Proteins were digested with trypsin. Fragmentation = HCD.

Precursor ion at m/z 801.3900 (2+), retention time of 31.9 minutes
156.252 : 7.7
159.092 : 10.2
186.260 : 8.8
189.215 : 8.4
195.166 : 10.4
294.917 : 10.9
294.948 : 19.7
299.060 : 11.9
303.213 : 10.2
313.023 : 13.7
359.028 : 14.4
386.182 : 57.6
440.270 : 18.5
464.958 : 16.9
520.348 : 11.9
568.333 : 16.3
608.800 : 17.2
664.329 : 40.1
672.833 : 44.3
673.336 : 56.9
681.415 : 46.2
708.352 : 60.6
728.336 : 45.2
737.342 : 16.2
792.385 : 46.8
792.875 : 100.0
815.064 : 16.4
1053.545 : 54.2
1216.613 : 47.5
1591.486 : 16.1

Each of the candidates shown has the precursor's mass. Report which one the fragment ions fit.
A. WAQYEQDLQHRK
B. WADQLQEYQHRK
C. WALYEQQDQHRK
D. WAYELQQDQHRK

WAQYEQDLQHRK (A).

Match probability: 99%
Peak annotations:
immonium W	159.092
y2	303.213
b3	386.182
y3	440.270
y4	568.333
y9++	608.800
y10-NH3++	664.329
y10++	672.833
y10++ 13C	673.336
y5	681.415
y11++	708.352
b11++	728.336
prec-H2O++	792.385
prec-NH3++	792.875
y8	1053.545
y9	1216.613